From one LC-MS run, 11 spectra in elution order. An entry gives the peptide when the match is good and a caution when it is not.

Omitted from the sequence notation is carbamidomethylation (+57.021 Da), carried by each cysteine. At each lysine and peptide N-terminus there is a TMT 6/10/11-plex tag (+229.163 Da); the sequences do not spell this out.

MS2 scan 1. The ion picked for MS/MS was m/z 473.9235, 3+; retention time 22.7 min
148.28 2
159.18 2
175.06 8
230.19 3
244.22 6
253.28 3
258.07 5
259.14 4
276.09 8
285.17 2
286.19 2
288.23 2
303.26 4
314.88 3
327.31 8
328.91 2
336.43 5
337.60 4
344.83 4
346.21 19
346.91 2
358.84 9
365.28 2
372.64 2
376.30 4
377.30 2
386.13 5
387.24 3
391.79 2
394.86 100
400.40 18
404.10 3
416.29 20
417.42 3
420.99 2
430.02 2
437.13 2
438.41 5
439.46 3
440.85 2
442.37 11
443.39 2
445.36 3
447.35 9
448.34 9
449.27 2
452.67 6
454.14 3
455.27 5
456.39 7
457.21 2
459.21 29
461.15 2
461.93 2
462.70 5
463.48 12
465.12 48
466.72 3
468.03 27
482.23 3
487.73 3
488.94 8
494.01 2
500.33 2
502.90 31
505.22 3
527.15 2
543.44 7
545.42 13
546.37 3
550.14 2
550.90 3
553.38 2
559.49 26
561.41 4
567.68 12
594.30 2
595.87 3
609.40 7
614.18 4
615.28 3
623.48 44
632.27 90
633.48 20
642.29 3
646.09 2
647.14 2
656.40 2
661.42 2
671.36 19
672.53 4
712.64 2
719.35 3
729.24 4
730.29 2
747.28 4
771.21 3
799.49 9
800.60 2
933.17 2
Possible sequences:
- TRWDSELQR - 99%
Precursor error: +1.2 ppm
Taxon: Homo sapiens
Order not fixed by the main ion series: T1-W3, S5-E6
Ions assigned:
  175.06 y1
  394.86 b4^2
  416.29 y3
  417.42 y3+i
  468.03 p-18^3
  502.90 b6^2
  545.42 y8^2 or y4
  559.49 b7^2
  623.48 b8^2
  632.27 y5
  747.28 y6

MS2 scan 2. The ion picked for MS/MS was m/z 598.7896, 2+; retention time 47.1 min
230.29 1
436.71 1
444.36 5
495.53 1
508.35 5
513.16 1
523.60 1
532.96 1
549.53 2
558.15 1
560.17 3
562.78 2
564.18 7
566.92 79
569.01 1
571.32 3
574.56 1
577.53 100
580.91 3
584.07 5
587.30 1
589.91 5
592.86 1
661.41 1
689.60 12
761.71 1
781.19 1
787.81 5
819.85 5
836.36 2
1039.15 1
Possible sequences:
- WSADM(ox)WR - 90%
Precursor error: -0.1 ppm
Taxon: Homo sapiens
Order not fixed by the main ion series: W1-D4, M5-R7
Ions assigned:
  508.35 y3
  589.91 p-18^2
  689.60 b4

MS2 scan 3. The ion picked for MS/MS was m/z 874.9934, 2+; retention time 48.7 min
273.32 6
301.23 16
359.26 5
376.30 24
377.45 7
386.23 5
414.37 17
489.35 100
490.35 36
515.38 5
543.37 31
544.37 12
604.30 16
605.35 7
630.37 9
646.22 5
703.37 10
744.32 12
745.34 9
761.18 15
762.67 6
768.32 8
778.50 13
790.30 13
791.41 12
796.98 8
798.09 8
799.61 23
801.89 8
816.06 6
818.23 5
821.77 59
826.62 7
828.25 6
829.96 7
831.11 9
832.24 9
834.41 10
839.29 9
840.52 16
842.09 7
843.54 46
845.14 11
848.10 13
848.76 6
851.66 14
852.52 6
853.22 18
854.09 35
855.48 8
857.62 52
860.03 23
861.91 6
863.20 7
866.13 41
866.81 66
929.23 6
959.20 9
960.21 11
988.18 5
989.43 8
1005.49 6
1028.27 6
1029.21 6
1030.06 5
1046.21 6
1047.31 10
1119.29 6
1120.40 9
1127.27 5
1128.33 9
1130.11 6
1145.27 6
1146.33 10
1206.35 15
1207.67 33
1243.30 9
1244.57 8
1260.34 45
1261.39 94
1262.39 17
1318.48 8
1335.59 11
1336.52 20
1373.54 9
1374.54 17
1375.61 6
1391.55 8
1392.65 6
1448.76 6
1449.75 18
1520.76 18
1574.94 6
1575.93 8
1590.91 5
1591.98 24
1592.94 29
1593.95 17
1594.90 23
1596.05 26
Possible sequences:
- AIESNQSSVDLK - 99%
Precursor error: +0.0 ppm
Taxon: Homo sapiens
Order not fixed by the main ion series: Q6-S8, V9-D10
Ions assigned:
  273.32 a1
  301.23 b1
  359.26 y1-17
  376.30 y1
  377.45 y1+i
  386.23 a2
  414.37 b2
  489.35 y2
  490.35 y2+i
  515.38 a3
  543.37 b3
  544.37 b3+i
  604.30 y3 or y9^2
  630.37 b4
  703.37 y4
  744.32 b5
  855.48 b6-17
  866.13 p-18^2
  866.81 p-17^2
  1005.49 y7
  1335.59 y10
  1448.76 y11

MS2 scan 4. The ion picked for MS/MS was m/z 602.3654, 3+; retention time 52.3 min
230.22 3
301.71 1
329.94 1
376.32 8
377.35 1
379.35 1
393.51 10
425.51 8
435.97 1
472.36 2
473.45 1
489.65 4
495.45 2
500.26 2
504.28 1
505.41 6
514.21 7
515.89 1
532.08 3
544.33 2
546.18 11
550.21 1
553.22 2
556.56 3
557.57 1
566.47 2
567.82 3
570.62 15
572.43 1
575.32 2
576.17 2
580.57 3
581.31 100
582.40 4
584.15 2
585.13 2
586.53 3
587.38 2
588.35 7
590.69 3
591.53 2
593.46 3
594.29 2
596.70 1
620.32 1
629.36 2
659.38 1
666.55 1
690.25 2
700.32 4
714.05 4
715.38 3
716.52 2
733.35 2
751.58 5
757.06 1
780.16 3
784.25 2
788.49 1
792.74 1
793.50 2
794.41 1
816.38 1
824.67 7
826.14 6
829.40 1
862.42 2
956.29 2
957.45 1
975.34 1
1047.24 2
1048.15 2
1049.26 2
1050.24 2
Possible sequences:
- M(ox)KDQLLPEK - 90%
Precursor error: +0.4 ppm
Taxon: Homo sapiens
Order not fixed by the main ion series: M1-L5, L6-P7
Ions assigned:
  376.32 y1
  505.41 y2
  546.18 b5^2

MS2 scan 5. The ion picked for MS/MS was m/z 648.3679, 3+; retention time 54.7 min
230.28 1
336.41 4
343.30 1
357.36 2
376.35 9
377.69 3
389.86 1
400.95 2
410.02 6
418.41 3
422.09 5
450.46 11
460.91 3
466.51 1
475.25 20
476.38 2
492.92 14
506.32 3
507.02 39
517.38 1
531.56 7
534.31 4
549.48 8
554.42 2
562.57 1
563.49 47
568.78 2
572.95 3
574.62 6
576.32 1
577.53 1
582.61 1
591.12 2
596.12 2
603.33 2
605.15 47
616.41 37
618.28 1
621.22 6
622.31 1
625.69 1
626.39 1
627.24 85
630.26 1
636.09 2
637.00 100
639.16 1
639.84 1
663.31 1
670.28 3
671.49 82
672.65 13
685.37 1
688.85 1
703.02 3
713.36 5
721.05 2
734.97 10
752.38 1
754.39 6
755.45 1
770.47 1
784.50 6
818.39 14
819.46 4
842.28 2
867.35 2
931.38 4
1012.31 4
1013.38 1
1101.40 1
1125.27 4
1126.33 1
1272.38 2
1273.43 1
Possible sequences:
- QAM(ox)HEGLLM(ox)PVVK - 99%
Precursor error: +1.7 ppm
Taxon: Homo sapiens
Order not fixed by the main ion series: Q1-H4, P10-V11
Ions assigned:
  336.41 y4^2
  376.35 y1
  410.02 y5^2
  450.46 b6^2
  475.25 y2
  476.38 y2+i
  507.02 b7^2
  563.49 b8^2
  637.00 b9^2
  671.49 y4
  672.65 y4+i
  713.36 b4
  734.97 b11^2
  818.39 y5
  819.46 y5+i
  842.28 b5
  1012.31 b7
  1013.38 b7+i

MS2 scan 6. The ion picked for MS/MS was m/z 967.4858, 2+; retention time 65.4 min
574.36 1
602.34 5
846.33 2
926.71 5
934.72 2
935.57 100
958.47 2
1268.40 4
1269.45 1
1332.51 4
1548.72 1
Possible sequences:
- GVSEPLM(ox)ENGSGAWVR - 60%
- anything else - 40%
Ions assigned:
  602.34 b4
  958.47 y9-17
  1332.51 y12
  1548.72 y14

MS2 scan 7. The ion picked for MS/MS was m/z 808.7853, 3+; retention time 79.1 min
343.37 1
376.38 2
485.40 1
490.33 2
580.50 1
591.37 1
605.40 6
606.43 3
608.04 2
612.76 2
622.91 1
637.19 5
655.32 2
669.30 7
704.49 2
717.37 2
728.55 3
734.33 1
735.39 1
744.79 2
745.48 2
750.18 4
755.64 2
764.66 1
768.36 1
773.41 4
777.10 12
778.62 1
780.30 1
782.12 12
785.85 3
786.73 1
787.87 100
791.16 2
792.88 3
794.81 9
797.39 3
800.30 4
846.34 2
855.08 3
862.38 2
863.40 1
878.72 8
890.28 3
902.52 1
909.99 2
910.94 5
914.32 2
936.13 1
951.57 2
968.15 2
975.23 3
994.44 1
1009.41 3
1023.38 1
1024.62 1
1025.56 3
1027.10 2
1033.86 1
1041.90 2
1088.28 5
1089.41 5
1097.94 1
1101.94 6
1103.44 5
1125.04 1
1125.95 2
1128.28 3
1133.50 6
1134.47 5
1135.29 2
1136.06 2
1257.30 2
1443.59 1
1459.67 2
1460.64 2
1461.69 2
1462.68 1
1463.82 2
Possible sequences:
- IFDNM(ox)KLPEQQTEK - 99%
Precursor error: +0.1 ppm
Taxon: Homo sapiens
Order not fixed by the main ion series: I1-F2, N4-E9, T12-E13
Ions assigned:
  376.38 y1
  490.33 b2
  605.40 b3
  782.12 b9^2
  909.99 b11^2

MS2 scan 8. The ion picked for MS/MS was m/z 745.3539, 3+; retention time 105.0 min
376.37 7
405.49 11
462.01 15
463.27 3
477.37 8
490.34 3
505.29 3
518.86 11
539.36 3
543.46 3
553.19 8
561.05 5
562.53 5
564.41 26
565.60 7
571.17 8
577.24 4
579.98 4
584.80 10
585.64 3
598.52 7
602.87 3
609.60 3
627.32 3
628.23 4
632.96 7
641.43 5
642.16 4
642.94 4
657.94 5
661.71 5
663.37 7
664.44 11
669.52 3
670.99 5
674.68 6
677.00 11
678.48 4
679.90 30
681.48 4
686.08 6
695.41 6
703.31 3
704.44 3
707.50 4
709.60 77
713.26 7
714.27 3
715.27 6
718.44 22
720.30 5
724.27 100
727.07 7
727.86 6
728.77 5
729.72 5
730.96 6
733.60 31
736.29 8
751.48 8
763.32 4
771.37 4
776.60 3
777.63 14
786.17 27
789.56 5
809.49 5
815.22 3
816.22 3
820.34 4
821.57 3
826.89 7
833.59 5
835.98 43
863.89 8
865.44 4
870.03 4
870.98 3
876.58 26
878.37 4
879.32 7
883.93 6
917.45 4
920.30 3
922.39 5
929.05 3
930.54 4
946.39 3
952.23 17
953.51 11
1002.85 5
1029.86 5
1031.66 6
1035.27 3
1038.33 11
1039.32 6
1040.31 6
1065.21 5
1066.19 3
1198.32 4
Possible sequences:
- FQEELPM(ox)YSLSSSDEAR - 90%
Precursor error: -0.6 ppm
Taxon: Homo sapiens
Order not fixed by the main ion series: F1-E4, P6-L10, D14-R17
Ions assigned:
  490.34 y4
  664.44 y6
  677.00 b9-18^2
  679.90 y12^2
  733.60 b10-18^2
  736.29 y13^2
  751.48 y7
  786.17 b11^2
  876.58 b5

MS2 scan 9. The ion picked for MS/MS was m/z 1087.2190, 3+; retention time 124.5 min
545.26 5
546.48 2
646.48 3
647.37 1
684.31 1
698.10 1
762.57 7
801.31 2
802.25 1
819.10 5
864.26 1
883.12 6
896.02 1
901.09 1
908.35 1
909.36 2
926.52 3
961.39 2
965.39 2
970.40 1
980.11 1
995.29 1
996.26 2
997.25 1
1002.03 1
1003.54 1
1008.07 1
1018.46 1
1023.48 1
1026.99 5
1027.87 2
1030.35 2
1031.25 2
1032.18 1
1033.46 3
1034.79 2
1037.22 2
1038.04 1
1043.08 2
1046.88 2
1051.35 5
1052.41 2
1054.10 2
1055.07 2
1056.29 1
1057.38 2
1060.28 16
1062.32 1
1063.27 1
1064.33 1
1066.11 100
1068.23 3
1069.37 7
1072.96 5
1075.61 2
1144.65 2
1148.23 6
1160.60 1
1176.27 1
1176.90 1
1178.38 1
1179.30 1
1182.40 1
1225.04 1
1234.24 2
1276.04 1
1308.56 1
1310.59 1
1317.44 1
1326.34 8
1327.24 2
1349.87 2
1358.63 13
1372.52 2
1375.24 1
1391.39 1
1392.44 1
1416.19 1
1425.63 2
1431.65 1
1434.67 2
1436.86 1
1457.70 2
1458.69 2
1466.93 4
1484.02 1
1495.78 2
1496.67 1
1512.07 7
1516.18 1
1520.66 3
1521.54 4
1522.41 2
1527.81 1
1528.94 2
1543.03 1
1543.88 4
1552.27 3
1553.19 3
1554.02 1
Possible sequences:
- VTDYAEEKEIQSSNLETAM(ox)SVIGDR - 99%
Precursor error: +0.6 ppm
Taxon: Homo sapiens
Order not fixed by the main ion series: V1-D3, Y4-E9, S13-N14, L15-E16, T17-M19, S20-R25
Ions assigned:
  545.26 b3
  646.48 y6
  647.37 y6+i
  762.57 b9^2
  819.10 b10^2
  883.12 b11^2
  926.52 b12^2
  1026.99 b14^2
  1148.23 b16^2
  1358.63 y22^2

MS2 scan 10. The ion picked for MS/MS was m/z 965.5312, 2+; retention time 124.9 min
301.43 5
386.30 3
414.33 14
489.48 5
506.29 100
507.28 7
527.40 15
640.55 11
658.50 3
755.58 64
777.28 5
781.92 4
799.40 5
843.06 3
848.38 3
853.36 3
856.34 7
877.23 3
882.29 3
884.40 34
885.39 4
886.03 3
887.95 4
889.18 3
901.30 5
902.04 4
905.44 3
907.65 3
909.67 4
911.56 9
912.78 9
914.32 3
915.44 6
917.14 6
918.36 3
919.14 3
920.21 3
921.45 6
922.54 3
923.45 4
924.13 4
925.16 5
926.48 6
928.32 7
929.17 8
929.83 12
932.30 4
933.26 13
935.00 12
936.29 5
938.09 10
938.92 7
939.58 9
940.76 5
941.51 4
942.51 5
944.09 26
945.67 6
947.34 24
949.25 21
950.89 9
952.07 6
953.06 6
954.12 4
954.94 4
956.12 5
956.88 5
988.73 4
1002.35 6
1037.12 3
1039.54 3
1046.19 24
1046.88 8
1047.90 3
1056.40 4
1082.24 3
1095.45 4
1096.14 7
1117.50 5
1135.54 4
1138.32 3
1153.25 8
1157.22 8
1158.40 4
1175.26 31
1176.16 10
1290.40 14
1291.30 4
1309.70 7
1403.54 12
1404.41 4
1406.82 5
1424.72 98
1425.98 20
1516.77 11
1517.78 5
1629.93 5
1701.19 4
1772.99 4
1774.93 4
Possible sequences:
- AIILDEPTAGVDPYAR - 99%
Precursor error: +3.5 ppm
Taxon: Homo sapiens
Order not fixed by the main ion series: G10-V11, P13-R16
Ions assigned:
  386.30 a2
  414.33 b2
  506.29 y4
  507.28 y4+i
  527.40 b3
  640.55 b4
  755.58 b5
  777.28 y7
  848.38 y8
  884.40 b6
  885.39 b6+i
  932.30 y9-17
  949.25 y9
  1046.19 y10
  1135.54 b9-18
  1175.26 y11
  1176.16 y11+i
  1290.40 y12
  1291.30 y12+i
  1309.70 b11
  1403.54 y13
  1404.41 y13+i
  1406.82 b12-18
  1424.72 b12
  1516.77 y14
  1517.78 y14+i
  1629.93 y15

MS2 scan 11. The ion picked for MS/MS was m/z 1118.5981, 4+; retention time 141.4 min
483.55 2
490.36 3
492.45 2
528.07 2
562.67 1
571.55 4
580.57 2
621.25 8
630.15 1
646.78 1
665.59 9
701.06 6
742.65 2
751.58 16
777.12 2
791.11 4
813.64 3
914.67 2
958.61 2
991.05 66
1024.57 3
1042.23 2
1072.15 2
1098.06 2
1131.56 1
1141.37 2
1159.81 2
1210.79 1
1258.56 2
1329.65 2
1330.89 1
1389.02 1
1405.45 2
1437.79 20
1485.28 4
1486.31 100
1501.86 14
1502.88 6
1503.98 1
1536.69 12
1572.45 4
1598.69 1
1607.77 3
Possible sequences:
- IFPPETSASVAATPPPSTASAPAAVNSSASADKPLSNM(ox)K - 90%
Precursor error: +1.6 ppm
Taxon: Homo sapiens
Order not fixed by the main ion series: I1-F2, P3-E5, S7-V10, P15-K39
Ions assigned:
  490.36 b2
  665.59 b11^2
  701.06 b12^2
  751.58 b13^2
  813.64 b5
  914.67 b6
  958.61 y25^3
  991.05 y26^3
  1072.15 y29^3
  1329.65 b11
  1501.86 b13
  1502.88 b13+i
  1536.69 y27^2
  1607.77 y29^2

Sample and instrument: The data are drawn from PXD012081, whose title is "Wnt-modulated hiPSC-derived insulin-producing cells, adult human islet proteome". The sample derives from Homo sapiens. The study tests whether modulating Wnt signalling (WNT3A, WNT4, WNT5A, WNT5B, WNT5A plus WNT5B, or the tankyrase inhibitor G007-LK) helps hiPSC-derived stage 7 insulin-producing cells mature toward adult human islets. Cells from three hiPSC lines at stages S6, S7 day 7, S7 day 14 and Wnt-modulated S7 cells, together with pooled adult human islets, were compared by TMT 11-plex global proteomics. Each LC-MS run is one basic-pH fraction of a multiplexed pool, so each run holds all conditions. The sample: run type: fraction series; material: hiPSC-derived pancreatic endocrine cells and adult pancreatic islets (mixed in TMT pool); extract: basic pH reversed-phase peptide fraction. For digestion, trypsin was used. Fragmentation: CID; instrument: Orbitrap Fusion. MS2 resolution: low (0.5 m/z tolerance).